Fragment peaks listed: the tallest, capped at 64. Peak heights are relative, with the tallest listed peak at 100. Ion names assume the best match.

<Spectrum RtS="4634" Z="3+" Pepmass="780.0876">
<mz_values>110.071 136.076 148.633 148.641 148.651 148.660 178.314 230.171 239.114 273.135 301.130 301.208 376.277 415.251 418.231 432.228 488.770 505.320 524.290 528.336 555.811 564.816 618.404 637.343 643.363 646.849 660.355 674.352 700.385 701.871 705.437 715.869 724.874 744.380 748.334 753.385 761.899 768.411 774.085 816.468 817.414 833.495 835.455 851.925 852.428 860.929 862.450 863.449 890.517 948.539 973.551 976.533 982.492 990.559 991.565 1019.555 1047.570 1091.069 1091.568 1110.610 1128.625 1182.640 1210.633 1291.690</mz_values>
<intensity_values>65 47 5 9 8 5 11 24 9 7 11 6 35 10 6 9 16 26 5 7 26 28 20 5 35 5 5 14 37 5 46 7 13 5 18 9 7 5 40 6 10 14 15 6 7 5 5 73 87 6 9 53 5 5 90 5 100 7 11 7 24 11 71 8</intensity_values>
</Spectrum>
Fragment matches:
110.071 → imm(H)
136.076 → imm(Y)
230.171 → tag ion
239.114 → internal HT
273.135 → internal YH-CO
301.130 → internal YH
301.208 → b1
376.277 → y1
415.251 → b2
505.320 → y2
528.336 → b3
555.811 → y8-H2O²⁺
564.816 → y8²⁺
618.404 → y3
637.343 → y9-H2O²⁺
643.363 → b4
674.352 → b10²⁺
700.385 → b5
705.437 → y4
715.869 → b11-H2O²⁺
724.874 → b11²⁺
744.380 → b12-H2O²⁺
753.385 → b12²⁺
774.085 → precursor-H2O³⁺
816.468 → y5-NH3
817.414 → b13²⁺
833.495 → y5
835.455 → a6
851.925 → b14-H2O²⁺
852.428 → b14-H2O²⁺ 13C
860.929 → b14²⁺
863.449 → b6
890.517 → y6
948.539 → a7
973.551 → y7-H2O
976.533 → b7
991.565 → y7
1047.570 → b8
1110.610 → y8-H2O
1128.625 → y8
1182.640 → a9
1210.633 → b9
1291.690 → y9
Sequence: [TMT6plex]-ANLN[Deamidated]GYLAYHTGQSLEK[TMT6plex]
Est. probability: 99%
Modified residues: a TMT 6/10/11-plex tag on the N-terminus, deamidation on N4 and a TMT 6/10/11-plex tag on K17; Theoretical neutral mass: 2337.2371 Da; Error: +1.7 ppm; Observed mass: 2337.241 Da; Order not shown by the fragments: none

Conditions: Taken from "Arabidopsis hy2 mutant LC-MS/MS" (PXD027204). Organism: Arabidopsis thaliana. The study asks how the phytochromobilin synthase gene HY2 takes part in the salt stress response of Arabidopsis. Seedlings of wild type (Col-4) and the hy2 mutant were treated with 200 mM NaCl or water (mock) for 5 h. Proteins were compared by TMT6-labelled quantitative proteomics with peptide pre-fractionation. Proteolytic enzyme: trypsin. Note that the data were acquired on Orbitrap Fusion Lumos with HCD fragmentation.